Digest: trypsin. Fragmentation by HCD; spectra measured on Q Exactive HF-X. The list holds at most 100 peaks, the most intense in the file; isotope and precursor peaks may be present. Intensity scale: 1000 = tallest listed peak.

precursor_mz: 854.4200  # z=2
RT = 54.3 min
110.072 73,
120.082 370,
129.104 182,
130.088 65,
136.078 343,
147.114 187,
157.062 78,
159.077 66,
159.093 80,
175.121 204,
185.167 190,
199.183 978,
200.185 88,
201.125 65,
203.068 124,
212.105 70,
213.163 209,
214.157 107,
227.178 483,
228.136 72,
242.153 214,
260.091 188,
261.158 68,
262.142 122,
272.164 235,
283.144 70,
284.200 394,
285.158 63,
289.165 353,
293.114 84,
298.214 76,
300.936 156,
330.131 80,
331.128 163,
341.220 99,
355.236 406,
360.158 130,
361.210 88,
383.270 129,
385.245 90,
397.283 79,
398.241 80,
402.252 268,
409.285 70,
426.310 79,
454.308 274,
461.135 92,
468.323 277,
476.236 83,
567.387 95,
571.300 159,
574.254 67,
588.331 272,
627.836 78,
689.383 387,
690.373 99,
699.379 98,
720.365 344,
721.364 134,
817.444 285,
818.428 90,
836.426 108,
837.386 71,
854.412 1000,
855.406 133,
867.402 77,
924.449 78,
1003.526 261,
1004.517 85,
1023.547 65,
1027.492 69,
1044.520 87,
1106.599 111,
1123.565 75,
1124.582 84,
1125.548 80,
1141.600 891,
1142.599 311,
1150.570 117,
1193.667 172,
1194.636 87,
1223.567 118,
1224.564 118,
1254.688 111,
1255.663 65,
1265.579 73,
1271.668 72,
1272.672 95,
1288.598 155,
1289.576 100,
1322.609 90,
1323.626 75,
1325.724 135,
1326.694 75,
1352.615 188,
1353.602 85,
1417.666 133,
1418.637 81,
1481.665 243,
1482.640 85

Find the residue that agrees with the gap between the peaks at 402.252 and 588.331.
Gap of 186.079 observed, consistent with residue mass 186.079 for tryptophan (W).

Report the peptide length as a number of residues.
13 residues.

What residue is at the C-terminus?
Arginine, i.e. R.

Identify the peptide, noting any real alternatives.
1. LIESDM(+15.99)WQTWINR | almost certain

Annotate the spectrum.
175.121 is y1, 289.165 is y2, 402.252 is y3, 588.331 is y4, 689.383 is y5, 817.444 is y6, 1003.526 is y7, 1150.570 is y8, 1265.579 is y9, 1352.615 is y10, 1481.665 is y11, 227.178 is b2, 571.300 is y4-NH3, 1417.666 is y11-CH4SO, 1288.598 is b10-H2O, 1289.576 is b10-NH3, 199.183 is a2, 159.093 is W immonium, 200.185 is a2 M+1

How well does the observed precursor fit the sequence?
m/z calculated: 854.4116. Resulting error: +9.8 ppm.

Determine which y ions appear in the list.
y1, y2, y3, y4, y5, y6, y7, y8, y9, y10 and y11.

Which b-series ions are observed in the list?
b2.

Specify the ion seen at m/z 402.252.
The identity of the m/z 402.252 peak is y3: the last 3 residues (INR), charge 1+.